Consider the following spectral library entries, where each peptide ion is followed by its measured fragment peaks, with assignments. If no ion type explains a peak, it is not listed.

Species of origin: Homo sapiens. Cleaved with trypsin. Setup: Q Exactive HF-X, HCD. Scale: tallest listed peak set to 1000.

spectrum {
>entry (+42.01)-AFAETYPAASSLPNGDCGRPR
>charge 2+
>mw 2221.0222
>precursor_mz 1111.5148
ProductMz Int. Annotation
169.096 67 int PA
175.119 173 y1
201.087 113 int AE
261.123 404 b2
272.169 453 y2
330.147 173 int FAE-H2O
332.160 718 b3
348.155 266 int FAE
461.202 466 b4
485.291 73 y4
544.237 899 b5-H2O
562.254 419 b5
571.273 78 y5-NH3
588.302 1000 y5
665.315 54 y13++
707.298 556 b6-H2O
725.315 138 b6
740.844 132 y15-NH3++
749.364 551 y15++
830.895 118 y16++
881.417 299 y17++
945.941 73 y18++
946.420 82 b9-H2O
954.415 282 y9-NH3
971.444 252 y9
1051.473 76 b10
1084.519 83 y10
1102.510 491 prec-H2O++
1480.697 433 y15-NH3
1497.713 360 y15
1660.780 83 y16
1950.886 102 b19
}
Conf.: 99%

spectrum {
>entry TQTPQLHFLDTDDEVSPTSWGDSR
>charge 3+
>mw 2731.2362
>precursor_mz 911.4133
ProductMz Int. Annotation
212.102 111 b2-H2O
230.113 588 b2
262.150 416 y2
314.133 79 b3-NH3
331.159 184 b3
434.197 183 y4
453.208 300 y8++
620.269 117 y5
707.310 221 y6
756.846 107 b13++
808.353 156 y7
812.352 109 b14-H2O++
862.401 80 b15-NH3++
905.408 1000 y8
992.440 1000 y9
1066.553 117 b9
1091.496 194 y10
1201.535 90 y21++
1202.560 83 y11-H2O
1220.542 91 y11
1641.725 92 b14
1642.719 106 b14 isotope
}
Conf.: 90%

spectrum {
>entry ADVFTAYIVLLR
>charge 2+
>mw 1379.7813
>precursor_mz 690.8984
ProductMz Int. Annotation
120.081 1000 imm. F
136.076 338 imm. Y
158.092 54 y1-NH3
159.076 93 a2
175.119 362 y1
187.071 225 b2
258.143 164 a3
286.139 468 b3
288.200 109 y2
348.189 52 int VFT
401.286 94 y3
500.352 180 y4
516.240 50 b5-H2O
613.438 230 y5
776.509 446 y6
847.541 512 y7
948.585 670 y8
1077.648 51 y9-H2O
1095.655 476 y9
}
Conf.: 99%

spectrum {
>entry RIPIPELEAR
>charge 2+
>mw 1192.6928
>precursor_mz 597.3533
ProductMz Int. Annotation
84.045 135 imm. E-H2O
86.097 1000 imm. L/I
102.055 198 imm. E
112.088 57 imm. R-NH3
157.109 97 y1-H2O
158.092 61 y1-NH3
175.119 280 y1
246.155 262 y2
270.192 37 b2
358.172 28 y3-NH3
480.330 31 b4
488.282 37 y4
588.842 89 prec-NH3++
706.431 43 b6
714.382 32 y6
924.519 78 y8
948.553 122 b8
1037.587 71 y9
}
Conf.: 99%

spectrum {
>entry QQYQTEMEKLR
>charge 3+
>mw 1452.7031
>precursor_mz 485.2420
ProductMz Int. Annotation
101.072 232 a1
102.056 358 imm. E
104.054 116 imm. M
112.087 64 imm. R-NH3
136.076 1000 imm. Y
175.119 471 y1
203.102 47 int TE-CO
213.086 40 int TE-H2O
231.096 49 int TE
239.113 57 b2-H2O
240.097 182 b2-NH3
264.168 40 y4-H2O++
288.203 70 y2
292.128 79 int QY
338.693 106 y5++
394.207 96 y6-H2O++
402.174 68 b3-H2O
403.161 42 b3-NH3
416.297 110 y3
453.740 184 y7++
479.238 193 prec-H2O+++
508.766 120 y8-H2O++
509.256 248 y8-NH3++
517.765 36 y8++
530.234 72 b4-H2O
545.340 155 y4
590.292 36 y9-H2O++
599.296 70 y9++
654.820 54 y10-NH3++
676.382 212 y5
760.320 50 b6-H2O
805.419 87 y6
906.474 118 y7
}
Conf.: 99%